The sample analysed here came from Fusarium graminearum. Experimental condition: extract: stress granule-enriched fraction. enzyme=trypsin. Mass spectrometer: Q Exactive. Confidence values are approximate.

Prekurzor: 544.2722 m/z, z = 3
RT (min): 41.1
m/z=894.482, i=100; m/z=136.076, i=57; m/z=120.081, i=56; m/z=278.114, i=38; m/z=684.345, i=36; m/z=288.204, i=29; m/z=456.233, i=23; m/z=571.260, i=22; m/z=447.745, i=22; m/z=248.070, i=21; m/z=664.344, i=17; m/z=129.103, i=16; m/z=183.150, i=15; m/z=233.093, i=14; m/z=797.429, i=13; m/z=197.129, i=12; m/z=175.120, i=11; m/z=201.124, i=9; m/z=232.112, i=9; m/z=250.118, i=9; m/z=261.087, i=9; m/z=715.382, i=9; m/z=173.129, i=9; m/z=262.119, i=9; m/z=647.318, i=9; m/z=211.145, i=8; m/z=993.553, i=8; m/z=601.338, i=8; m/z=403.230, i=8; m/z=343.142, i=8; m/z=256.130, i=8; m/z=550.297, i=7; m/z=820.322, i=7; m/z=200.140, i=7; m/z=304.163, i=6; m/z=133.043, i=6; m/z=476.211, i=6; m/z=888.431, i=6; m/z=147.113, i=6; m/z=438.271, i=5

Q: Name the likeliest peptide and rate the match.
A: YNISC[Carbamidomethyl]VPIIDSHGR [very strong, 99%]

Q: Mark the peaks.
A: 133.043 immonium C(cam) | 136.076 immonium Y | 173.129 int(IS-CO) | 175.120 y1 | 183.150 int(PI-CO) | 197.129 int(VP) | 201.124 int(IS) | 211.145 int(PI) | 248.070 int(SC[Carbamidomethyl]) | 250.118 a2 | 261.087 b2-NH3 | 278.114 b2 | 447.745 y8²⁺ | 456.233 y4 | 571.260 y5 | 684.345 y6 | 797.429 y7 | 894.482 y8 | 993.553 y9